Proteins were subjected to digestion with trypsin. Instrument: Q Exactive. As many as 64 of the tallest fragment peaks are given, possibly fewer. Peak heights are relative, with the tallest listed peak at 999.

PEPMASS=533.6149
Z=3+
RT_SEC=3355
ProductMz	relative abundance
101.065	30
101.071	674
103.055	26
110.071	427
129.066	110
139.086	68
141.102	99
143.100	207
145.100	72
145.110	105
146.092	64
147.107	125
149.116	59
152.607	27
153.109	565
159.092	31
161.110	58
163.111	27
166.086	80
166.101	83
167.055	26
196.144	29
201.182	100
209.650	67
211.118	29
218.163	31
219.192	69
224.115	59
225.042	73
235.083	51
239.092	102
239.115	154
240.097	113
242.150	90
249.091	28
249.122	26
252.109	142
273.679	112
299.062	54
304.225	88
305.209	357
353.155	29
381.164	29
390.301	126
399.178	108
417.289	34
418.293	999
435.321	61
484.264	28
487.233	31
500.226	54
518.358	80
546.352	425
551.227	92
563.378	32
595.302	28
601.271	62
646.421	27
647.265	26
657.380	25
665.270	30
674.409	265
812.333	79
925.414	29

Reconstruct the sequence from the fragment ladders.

For precursor m/z 533.6149 and charge 3+: neutral mass 1597.823 Da.

The y-ion series, read from the C-terminus, with a start of 19.018 (water plus a proton):
y1 166.086: +147.068 = F
y ion 551.227: +385.141 = residues left unassigned
y ion 665.270: +114.043 = N
y ion 812.333: +147.063 = F
y ion 925.414: +113.081 = L/I
Delta (MH+ - last y): 673.42 = residues left unassigned

b ions: N-terminus first, starting mass one proton (1.007):
b1 418.293: +417.286 = L/I with the terminal +304.21
b2 546.352: +128.059 = Q
b3 674.409: +128.057 = Q

That gives [iTRAQ8plex]-LQQLFN[385.141 Da]F; these steps do not settle the rest. Any L could be I.

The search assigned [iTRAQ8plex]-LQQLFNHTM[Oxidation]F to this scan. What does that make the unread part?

HTM[Oxidation] accounts for the 385.141 gap (calc. 385.142).
The peptide's calculated mass is 1597.823 Da.

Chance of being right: 0.85
Lower-ranked matches: [iTRAQ8plex]-LQQLFNH[Oxidation]TMF (0.15)
Matched peaks (top candidate): y1 166.09, y4 551.23, y5 665.27, y6 812.33, y7 925.41, b1 418.29, b2 546.35, b3 674.41, y2-CH4SO 249.12, y5-CH4SO 601.27, b3-NH3 657.38, a1 390.30, a2 518.36, a3 646.42, internal NHT 353.16, internal FNH 399.18, internal FNHT 500.23, Imm-Q 101.07, Imm-H 110.07, cleaved tag 305.21